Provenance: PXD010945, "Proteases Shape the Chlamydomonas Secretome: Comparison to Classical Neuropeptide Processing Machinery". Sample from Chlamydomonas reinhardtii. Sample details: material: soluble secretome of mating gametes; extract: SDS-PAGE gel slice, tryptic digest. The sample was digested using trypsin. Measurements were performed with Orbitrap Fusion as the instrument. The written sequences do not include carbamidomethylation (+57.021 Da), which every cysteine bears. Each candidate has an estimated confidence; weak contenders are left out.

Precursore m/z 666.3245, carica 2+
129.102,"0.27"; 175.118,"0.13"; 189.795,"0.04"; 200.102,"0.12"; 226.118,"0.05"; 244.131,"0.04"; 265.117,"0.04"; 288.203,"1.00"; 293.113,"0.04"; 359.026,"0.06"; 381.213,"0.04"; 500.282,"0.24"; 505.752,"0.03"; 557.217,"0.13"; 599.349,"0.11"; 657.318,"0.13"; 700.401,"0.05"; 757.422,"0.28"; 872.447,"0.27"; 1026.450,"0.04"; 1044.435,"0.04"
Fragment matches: 175.118 [y(1)] | 244.131 [int. DK] | 288.203 [y(2)] | 500.282 [y(4)] | 557.217 [b(5)-H2O] | 599.349 [y(5)] | 657.318 [p-H2O++] | 700.401 [y(6)] | 757.422 [y(7)] | 872.447 [y(8)] | 1026.450 [b(10)-H2O] | 1044.435 [b(10)]
Proposed peptide: ESDKDGTVPDIR
Estimated probability: 99%
Modified residues: none; Formula: C54H90N16O23; Precursor error: -1.5 ppm; Source protein: Galactose oxidase (CHLRE_16g685500v5, A0A2K3CUS2); Taxon: Chlamydomonas reinhardtii; Measured neutral mass: 1330.634 Da; Residues whose order the peaks leave open: E1-K4, P9-D10